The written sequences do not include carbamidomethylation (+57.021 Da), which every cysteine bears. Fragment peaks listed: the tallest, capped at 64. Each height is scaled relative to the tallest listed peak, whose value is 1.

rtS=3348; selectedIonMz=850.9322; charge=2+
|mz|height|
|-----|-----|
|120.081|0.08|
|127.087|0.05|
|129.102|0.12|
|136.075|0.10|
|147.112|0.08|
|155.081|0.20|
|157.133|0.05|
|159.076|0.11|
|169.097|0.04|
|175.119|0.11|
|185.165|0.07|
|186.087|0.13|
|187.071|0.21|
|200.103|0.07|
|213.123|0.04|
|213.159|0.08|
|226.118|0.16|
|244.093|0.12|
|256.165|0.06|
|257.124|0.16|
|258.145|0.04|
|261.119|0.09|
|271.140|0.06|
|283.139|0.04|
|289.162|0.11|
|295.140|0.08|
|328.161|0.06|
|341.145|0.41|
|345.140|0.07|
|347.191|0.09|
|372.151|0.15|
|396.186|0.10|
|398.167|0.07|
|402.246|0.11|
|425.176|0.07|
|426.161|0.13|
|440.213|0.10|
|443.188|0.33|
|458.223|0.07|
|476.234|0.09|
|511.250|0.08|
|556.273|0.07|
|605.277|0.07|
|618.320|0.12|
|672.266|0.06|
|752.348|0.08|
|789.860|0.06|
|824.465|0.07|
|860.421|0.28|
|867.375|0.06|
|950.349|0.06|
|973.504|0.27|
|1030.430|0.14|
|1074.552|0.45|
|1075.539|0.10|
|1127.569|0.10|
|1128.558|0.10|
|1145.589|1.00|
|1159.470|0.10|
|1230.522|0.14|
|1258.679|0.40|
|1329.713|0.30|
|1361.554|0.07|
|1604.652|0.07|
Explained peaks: a2 at 159.076, y1 at 175.119, GQ internal at 186.087, b2 at 187.071, QA internal at 200.103, b3 at 244.093, AIA internal at 256.165, AGQ internal at 257.124, y3 at 289.162, AGQA internal at 328.161, QSE internal at 345.140, b4 at 372.151, y4 at 402.246, b5-H2O at 425.176, b5-NH3 at 426.161, b5 at 443.188, QSEL internal at 458.223, b6 at 556.273, y6 at 618.320, y8 at 860.421, y9 at 973.504, y10 at 1074.552, y11-H2O at 1127.569, y11-NH3 at 1128.558, y11 at 1145.589, y12 at 1258.679, y13 at 1329.713
Proposed peptides: {"DAGQAIATLNQSELGGR": 0.99}
Precursor error: +0.5 ppm
Share of listed intensity explained: 61%
Protein's organism: Phaeocystis antarctica
Stretches of unproven order: D1-A2, N10-Q11, S12-E13

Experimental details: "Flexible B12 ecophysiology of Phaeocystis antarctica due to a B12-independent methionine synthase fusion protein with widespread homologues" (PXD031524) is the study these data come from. Derived from Phaeocystis antarctica. The protein sample was treated with trypsin for digestion. Instrument = Q Exactive.